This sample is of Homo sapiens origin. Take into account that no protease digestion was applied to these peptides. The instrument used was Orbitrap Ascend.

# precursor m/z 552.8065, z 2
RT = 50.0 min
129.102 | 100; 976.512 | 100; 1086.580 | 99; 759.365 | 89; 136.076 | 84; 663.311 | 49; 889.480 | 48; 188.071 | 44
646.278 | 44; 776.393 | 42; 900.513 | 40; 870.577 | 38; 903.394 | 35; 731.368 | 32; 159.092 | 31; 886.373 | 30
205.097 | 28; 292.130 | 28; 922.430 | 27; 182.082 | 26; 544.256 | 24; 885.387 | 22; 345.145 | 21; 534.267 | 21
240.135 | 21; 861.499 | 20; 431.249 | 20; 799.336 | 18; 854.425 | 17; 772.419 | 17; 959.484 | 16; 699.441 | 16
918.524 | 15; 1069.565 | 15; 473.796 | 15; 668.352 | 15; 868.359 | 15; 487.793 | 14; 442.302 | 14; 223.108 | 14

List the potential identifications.
KSLIEKNSW (99%)

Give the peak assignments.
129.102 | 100 [?]; 976.512 | 100 [y8+]; 1086.580 | 99 [?]; 759.365 | 89 [y6-NH3+]; 136.076 | 84 [?]; 663.311 | 49 [y5+]; 889.480 | 48 [y7+]; 188.071 | 44 [?]
646.278 | 44 [y5-NH3+]; 776.393 | 42 [y6+]; 900.513 | 40 [b8+]; 870.577 | 38 [?]; 903.394 | 35 [?]; 731.368 | 32 [?]; 159.092 | 31 [imm. W]; 886.373 | 30 [?]
205.097 | 28 [y1+]; 292.130 | 28 [y2+]; 922.430 | 27 [?]; 182.082 | 26 [?]; 544.256 | 24 [?]; 885.387 | 22 [?]; 345.145 | 21 [?]; 534.267 | 21 [y4+]
240.135 | 21 [?]; 861.499 | 20 [?]; 431.249 | 20 [?]; 799.336 | 18 [?]; 854.425 | 17 [?]; 772.419 | 17 [?]; 959.484 | 16 [y8-NH3+]; 699.441 | 16 [b6+]
918.524 | 15 [?]; 1069.565 | 15 [?]; 473.796 | 15 [?]; 668.352 | 15 [?]; 868.359 | 15 [?]; 487.793 | 14 [?]; 442.302 | 14 [b4+]; 223.108 | 14 [?]

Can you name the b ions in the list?
b4, b6 and b8.

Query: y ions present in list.
y1, y2, y4, y5, y6, y7 and y8.

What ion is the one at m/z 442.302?
m/z 442.302 corresponds to b4+, i.e. the first 4 residues (KSLI), charge 1+.